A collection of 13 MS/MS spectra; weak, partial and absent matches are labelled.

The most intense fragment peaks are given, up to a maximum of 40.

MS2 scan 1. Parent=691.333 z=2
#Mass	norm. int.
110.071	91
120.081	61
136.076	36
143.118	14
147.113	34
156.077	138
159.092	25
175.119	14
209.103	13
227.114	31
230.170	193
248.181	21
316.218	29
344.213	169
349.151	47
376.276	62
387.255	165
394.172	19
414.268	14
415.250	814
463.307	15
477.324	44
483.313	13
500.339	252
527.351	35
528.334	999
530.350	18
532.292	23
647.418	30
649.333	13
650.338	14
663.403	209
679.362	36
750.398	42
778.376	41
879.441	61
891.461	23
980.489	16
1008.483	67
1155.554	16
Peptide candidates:
1. [+229.1629]-NSTFAEEFAH 0.99
Identified fragments:
whole tag: 230.170
b1: 344.213
y1: 156.077
immonium H: 110.071
b7: 1008.483
immonium F: 120.081
b6: 879.441
b5: 750.398
b4: 679.362
y2: 227.114
a1: 316.218
b3: 532.292
b8: 1155.554
a7: 980.489
y2-H2O: 209.103

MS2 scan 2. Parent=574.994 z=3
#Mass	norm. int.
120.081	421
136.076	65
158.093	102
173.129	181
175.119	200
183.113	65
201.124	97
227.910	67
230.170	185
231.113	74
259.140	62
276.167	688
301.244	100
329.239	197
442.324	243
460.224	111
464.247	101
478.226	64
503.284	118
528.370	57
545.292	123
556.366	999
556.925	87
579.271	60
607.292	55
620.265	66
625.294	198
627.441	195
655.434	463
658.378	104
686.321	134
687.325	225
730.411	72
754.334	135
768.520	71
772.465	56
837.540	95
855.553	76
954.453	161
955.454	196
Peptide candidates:
1. [+229.1629]-VLNVISLEFSDTR picked at isotope +1 0.99
Identified fragments:
b3: 556.366
y2: 276.167
b4: 655.434
immonium F: 120.081
b2: 442.324
y1: 175.119
y5: 625.294
b1: 329.239
y8 M+1: 955.454
a4: 627.441
whole tag: 230.170
int IS-CO: 173.129
y8: 954.453
y6: 754.334
y1-NH3: 158.093
a1: 301.244
int IS: 201.124
b6-H2O: 837.540
b6: 855.553
b5: 768.520
int IS-H2O: 183.113
y4: 478.226
y2-NH3: 259.140
a3: 528.370

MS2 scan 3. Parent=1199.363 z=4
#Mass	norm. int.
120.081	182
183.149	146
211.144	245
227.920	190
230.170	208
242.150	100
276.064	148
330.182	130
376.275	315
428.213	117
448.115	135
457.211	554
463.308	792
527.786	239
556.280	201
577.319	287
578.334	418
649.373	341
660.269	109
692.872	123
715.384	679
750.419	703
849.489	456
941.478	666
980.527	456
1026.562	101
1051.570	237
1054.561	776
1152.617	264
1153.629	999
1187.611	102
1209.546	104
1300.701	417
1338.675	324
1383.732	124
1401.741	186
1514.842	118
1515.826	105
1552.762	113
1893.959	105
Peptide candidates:
1. [+229.1629]-VQEEPELVFTLGDC[+57.0215]DVIQALDLSVPLMDVGETAMVTADSK[+229.1629] picked at isotope +1 0.90
Identified fragments:
b8: 1153.629
y2: 463.308
b7: 1054.561
y5: 750.419
b4: 715.384
b6: 941.478
int PLMD: 457.211
y7: 980.527
y6: 849.489
y3: 578.334
b9: 1300.701
y4: 649.373
y11: 1338.675
y1: 376.275
y9: 1152.617
int PL: 211.144
y8: 1051.570
whole tag: 230.170
int PLMDV: 556.280
b10: 1401.741
immonium F: 120.081
int DC[+57.0215]: 276.064
int PL-CO: 183.149
int GDC[+57.0215]D: 448.115
b10-H2O: 1383.732
b11: 1514.842
int QALD: 428.213
y13: 1552.762
y16: 1893.959
a7: 1026.562
int IQ: 242.150

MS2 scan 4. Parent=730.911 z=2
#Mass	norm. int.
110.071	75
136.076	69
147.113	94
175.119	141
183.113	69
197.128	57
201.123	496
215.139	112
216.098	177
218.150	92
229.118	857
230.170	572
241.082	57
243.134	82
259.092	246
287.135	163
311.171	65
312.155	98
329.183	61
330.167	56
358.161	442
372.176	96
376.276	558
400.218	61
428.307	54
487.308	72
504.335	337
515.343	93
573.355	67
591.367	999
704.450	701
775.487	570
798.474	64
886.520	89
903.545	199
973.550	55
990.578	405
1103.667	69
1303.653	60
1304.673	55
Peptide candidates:
1. VEELSQALSQK[+229.1629] 0.99
Identified fragments:
y3: 591.367
b2: 229.118
y4: 704.450
whole tag: 230.170
y5: 775.487
y1: 376.276
a2: 201.123
b3: 358.161
y7: 990.578
y2: 504.335
int EE: 259.092
y6: 903.545
int SQ: 216.098
int SQA: 287.135
int EL-CO: 215.139
int EEL: 372.176
y6-NH3: 886.520
int EL: 243.134
y2-NH3: 487.308
y8: 1103.667
y3-H2O: 573.355
int LSQ-H2O: 311.171
int LSQA: 400.218
int LSQ: 329.183
int EE-H2O: 241.082
a3: 330.167
y7-NH3: 973.550

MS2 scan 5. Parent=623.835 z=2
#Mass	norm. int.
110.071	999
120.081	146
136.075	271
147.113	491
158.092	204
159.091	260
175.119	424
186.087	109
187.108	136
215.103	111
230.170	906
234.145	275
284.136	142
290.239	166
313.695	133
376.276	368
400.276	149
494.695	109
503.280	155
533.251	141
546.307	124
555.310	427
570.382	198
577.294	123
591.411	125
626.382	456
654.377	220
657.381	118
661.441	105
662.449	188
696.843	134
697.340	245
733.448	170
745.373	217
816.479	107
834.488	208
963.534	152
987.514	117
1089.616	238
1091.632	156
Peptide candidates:
1. [+229.1629]-GILGYTEHQ 0.70
Identified fragments:
immonium H: 110.071
whole tag: 230.170
immonium Y: 136.075
b6: 834.488
b4: 570.382
b5: 733.448
b7: 963.534
b2: 400.276
y2: 284.136
b6-H2O: 816.479

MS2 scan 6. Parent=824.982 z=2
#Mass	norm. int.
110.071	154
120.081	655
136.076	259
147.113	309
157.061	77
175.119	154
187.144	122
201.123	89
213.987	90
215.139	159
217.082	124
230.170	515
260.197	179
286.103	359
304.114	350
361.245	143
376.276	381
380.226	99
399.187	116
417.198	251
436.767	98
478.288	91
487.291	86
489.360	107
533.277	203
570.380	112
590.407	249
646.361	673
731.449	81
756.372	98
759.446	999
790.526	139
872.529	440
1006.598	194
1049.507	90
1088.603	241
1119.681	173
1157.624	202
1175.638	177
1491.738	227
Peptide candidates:
1. SSELIITDSITLK[+229.1629] 0.99
Identified fragments:
whole tag: 230.170
y1: 376.276
b3-H2O: 286.103
b3: 304.114
b4: 417.198
y3: 590.407
y7: 1006.598
y8: 1119.681
y5: 790.526
b4-H2O: 399.187
y2: 489.360
b2-H2O: 157.061

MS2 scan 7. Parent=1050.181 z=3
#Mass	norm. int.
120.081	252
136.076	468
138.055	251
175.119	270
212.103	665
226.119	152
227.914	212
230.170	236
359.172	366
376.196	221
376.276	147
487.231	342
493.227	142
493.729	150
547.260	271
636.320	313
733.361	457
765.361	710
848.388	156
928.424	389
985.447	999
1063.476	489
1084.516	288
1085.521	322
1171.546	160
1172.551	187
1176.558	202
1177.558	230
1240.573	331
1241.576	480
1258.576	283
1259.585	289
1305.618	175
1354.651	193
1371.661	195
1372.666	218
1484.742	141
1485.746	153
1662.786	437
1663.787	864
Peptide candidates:
1. [+229.1629]-YQDEYGVSSIIPNFQISQDSVGNSNR picked at isotope +2 0.99
Identified fragments:
b6: 985.447
y15 M+1: 1663.787
b4: 765.361
int PN: 212.103
y10: 1063.476
b9-H2O M+1: 1241.576
immonium Y: 136.076
y7: 733.361
y15: 1662.786
b5: 928.424
y3-NH3: 359.172
int PNFQ: 487.231
b9-H2O: 1240.573
b7 M+1: 1085.521
b3: 636.320
b9 M+1: 1259.585
b7: 1084.516
b9: 1258.576
y5: 547.260
y1: 175.119
immonium F: 120.081
whole tag: 230.170
y11 M+1: 1177.558
y3: 376.196
b10 M+1: 1372.666
y11: 1176.558
b10: 1371.661
b10-NH3: 1354.651
b8 M+1: 1172.551
b8: 1171.546
y8: 848.388
b11 M+1: 1485.746
b11: 1484.742

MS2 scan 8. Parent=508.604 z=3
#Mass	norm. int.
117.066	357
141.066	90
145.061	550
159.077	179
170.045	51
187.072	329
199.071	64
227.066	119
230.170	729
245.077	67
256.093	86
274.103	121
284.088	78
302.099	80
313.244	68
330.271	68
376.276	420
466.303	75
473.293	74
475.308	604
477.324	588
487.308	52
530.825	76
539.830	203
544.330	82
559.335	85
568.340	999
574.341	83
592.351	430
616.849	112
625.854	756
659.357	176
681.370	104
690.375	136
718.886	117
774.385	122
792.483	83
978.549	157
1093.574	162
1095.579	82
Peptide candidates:
1. SGEDGEK[+229.1629]DTK[+229.1629] 0.99
Identified fragments:
y6++: 568.340
y7++: 625.854
whole tag: 230.170
y4++: 475.308
y2: 477.324
b2: 145.061
y3: 592.351
y1: 376.276
a2: 117.066
int GE: 187.072
y5++: 539.830
int GE-CO: 159.077
int DGEK[+229.1629]: 659.357
y8++: 690.375
b3: 274.103
int ED-H2O: 227.066
y9++: 718.886
y7-H2O++: 616.849
y8-H2O++: 681.370
b3-H2O: 256.093
y6-H2O++: 559.335
y3-H2O: 574.341
int GEK[+229.1629]: 544.330
int GED: 302.099
int GED-H2O: 284.088
y5-H2O++: 530.825
y4-H2O++: 466.303
int K[+229.1629]D: 473.293
int ED: 245.077
int EK[+229.1629]: 487.308

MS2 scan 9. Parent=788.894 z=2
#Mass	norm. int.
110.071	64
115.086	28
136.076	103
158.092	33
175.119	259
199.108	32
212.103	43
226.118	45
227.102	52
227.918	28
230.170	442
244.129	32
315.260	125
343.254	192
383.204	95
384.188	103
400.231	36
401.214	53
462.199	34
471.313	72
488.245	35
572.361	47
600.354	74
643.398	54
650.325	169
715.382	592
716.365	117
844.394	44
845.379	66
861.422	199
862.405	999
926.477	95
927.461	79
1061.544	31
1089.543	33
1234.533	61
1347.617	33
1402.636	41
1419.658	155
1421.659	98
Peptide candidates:
1. [+229.1629]-LQEDPNYSPQ[+0.9840]R 0.95
Identified fragments:
y7: 862.405
b4: 715.382
whole tag: 230.170
y1: 175.119
b1: 343.254
a1: 315.260
immonium Y: 136.076
y3-NH3: 384.188
b6: 926.477
y3-H2O: 383.204
b3: 600.354
b2: 471.313
y7-NH3: 845.379
y10: 1234.533
y3: 401.214
int PQ[+0.9840]: 227.102
a3: 572.361
y7-H2O: 844.394
int PN: 212.103
y4: 488.245
int PNYS: 462.199
y1-NH3: 158.092
b7: 1089.543
int PQ[+0.9840]-CO: 199.108
a7: 1061.544

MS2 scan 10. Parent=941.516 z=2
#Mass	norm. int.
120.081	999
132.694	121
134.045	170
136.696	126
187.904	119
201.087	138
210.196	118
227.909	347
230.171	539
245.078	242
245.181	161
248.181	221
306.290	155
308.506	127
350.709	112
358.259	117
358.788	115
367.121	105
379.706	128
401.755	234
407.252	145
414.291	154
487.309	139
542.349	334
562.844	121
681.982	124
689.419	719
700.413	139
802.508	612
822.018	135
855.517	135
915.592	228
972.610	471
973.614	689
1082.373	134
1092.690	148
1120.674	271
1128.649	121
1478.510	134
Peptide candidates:
1. [+229.1629]-AIQFLLGFLLGSEED picked at isotope +1 0.99
Identified fragments:
immonium F: 120.081
b4: 689.419
b7 M+1: 973.614
b5: 802.508
whole tag: 230.171
b7: 972.610
b3: 542.349
y2-H2O: 245.078
b6: 915.592
y1: 134.045
b2: 414.291

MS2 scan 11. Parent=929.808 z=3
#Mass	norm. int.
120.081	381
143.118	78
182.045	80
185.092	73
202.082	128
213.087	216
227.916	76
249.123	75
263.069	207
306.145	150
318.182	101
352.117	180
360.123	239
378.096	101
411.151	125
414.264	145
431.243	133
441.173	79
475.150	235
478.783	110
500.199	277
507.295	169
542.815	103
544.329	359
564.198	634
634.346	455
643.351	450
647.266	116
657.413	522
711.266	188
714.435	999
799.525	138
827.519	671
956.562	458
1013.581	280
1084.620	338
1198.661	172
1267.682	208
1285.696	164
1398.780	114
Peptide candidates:
1. [+229.1629]-ADGGLAAGLSRSADWTEELGARTPR picked at isotope +1 0.45
2. [+229.1629]-AGRGSLVSWRAFHGC[+57.0215]DSAEELPR 0.15
Different peptides fit this precursor.
Identified fragments (top candidate):
b12-H2O++: 634.346
b5: 643.351
b12-H2O: 1267.682
b11: 1198.661
b12: 1285.696

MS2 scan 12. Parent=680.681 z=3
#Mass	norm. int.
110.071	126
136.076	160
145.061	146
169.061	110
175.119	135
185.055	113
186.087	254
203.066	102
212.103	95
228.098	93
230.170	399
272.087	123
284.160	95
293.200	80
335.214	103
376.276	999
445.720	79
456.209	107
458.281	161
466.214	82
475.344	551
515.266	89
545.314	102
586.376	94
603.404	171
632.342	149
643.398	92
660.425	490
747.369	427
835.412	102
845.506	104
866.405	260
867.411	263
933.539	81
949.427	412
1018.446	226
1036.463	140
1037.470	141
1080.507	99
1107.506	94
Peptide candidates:
1. [+229.1629]-LDSSDSDSASGQGQVK[+229.1629] picked at isotope +1 0.99
Identified fragments:
y1: 376.276
y2: 475.344
y4: 660.425
b5: 747.369
b7: 949.427
whole tag: 230.170
int GQ: 186.087
b8-H2O: 1018.446
y3: 603.404
b2: 458.281
b4: 632.342
int SG: 145.061
b8 M+1: 1037.470
b8: 1036.463
int DS-H2O: 185.055
y6: 845.506
int DS: 203.066
b3: 545.314
b9: 1107.506
y3-NH3: 586.376
y4-NH3: 643.398

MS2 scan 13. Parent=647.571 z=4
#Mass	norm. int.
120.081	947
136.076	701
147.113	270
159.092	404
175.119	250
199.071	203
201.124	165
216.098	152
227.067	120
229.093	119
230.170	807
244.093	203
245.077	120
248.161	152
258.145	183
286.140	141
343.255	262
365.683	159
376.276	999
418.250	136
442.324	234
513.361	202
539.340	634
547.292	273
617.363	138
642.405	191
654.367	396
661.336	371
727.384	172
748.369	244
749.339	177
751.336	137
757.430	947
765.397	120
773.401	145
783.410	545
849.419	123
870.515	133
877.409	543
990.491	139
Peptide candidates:
1. [+229.1629]-TSQ[+0.9840]NSELNNMQDLVEDYK[+229.1629] 0.85
2. [+229.1629]-TSQN[+0.9840]SELNNMQDLVEDYK[+229.1629] 0.10
Localization is not certain.
Identified fragments (top candidate):
y1: 376.276
whole tag: 230.170
immonium Y: 136.076
y2: 539.340
y4: 783.410
b6: 877.409
y3: 654.367
b4: 661.336
b3: 547.292
b5: 748.369
int Q[+0.9840]N: 244.093
int Q[+0.9840]N-CO: 216.098
b7: 990.491
b2: 418.250
a6: 849.419
int ED-H2O: 227.067
y4-H2O: 765.397
int ED: 245.077
int NN: 229.093

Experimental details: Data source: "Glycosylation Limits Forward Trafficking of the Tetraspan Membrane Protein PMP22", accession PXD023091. The specimen is from Homo sapiens. Sample details: strain: HEK293; material: cell lysate; treatment: anti-myc co-immunoprecipitation (PMP22 bait); extract: anti-myc immunoprecipitate; method: TMT 6-plex, MudPIT LC-MS/MS. Protein digestion was performed with trypsin. Fragmentation used: HCD.